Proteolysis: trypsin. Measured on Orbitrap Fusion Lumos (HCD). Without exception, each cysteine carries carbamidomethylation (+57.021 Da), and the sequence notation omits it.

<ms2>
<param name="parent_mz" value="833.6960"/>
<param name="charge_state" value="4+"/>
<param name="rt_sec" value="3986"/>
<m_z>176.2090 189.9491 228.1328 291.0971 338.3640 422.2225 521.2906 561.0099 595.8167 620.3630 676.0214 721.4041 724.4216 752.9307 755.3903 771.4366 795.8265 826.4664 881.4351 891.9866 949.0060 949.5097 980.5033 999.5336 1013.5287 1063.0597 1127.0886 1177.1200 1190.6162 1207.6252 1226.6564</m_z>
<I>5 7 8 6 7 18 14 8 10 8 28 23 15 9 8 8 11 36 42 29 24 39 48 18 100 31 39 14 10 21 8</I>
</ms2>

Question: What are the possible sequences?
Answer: LIDRPIRPLFPEGFMNEVQVVCTVVSTSK (prob. 0.99)

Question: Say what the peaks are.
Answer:
228.1328: int VQ
422.2225: y4
521.2906: y5
620.3630: y6
676.0214: b17(3+)
721.4041: y7
724.4216: b12(2+)
752.9307: b13(2+)
826.4664: b14(2+)
881.4351: y8
891.9866: b15(2+)
949.0060: b16(2+)
949.5097: b16(2+) iso1
980.5033: y9
1013.5287: b17(2+)
1063.0597: b18(2+)
1127.0886: b19(2+)
1207.6252: y11

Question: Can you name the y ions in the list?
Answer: y4, y5, y6, y7, y8, y9 and y11.

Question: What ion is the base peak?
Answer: m/z 1013.5287 is identified as b17(2+), representing the first 17 residues (LIDRPIRPLFPEGFMNE), charge 2+.